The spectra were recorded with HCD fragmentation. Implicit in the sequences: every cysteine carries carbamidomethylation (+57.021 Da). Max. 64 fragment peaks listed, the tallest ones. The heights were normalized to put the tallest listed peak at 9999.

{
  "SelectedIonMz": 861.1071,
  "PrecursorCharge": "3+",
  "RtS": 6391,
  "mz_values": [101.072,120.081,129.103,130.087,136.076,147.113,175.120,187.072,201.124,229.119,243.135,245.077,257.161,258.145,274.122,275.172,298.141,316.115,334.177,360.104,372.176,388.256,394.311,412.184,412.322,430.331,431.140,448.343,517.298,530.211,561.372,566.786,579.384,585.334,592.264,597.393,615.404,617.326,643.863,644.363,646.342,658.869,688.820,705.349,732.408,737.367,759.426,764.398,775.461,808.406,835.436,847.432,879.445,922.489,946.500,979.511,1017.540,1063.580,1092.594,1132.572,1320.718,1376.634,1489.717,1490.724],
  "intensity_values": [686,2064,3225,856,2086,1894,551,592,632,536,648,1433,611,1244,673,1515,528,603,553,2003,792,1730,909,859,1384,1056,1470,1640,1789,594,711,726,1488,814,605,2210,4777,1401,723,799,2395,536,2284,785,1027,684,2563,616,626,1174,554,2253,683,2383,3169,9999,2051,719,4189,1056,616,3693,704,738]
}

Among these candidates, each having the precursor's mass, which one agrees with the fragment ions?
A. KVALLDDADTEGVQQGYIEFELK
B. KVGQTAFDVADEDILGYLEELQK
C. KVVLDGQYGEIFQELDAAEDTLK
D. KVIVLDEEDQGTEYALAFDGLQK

B, sequence KVGQTAFDVADEDILGYLEELQK. Series b and y, matched ions: 1 for A, 19 for B, 1 for C and 3 for D.

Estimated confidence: very strong
Annotated peaks:
  147.113 y1
  275.172 y2
  388.256 y3
  517.298 y4
  646.342 y5
  759.426 y6
  922.489 y7
  979.511 y8
  1092.594 y9
  585.334 b6
  732.408 b7
  847.432 b8
  946.500 b9
  1017.540 b10
  1132.572 b11
  566.786 b11^2
  1376.634 b13
  688.820 b13^2
  1489.717 b14
  129.103 y1-H2O
  130.087 y1-NH3
  257.161 y2-H2O
  258.145 y2-NH3
  187.072 AD internal
  201.124 DI-CO internal
  229.119 DI internal
  243.135 LE internal
  245.077 DE internal
  316.115 ADE internal
  334.177 LGY internal
  360.104 DED internal
  372.176 LEE internal
  431.140 ADED internal
  101.072 immonium Q
  120.081 immonium F
  136.076 immonium Y
  1490.724 b14 iso1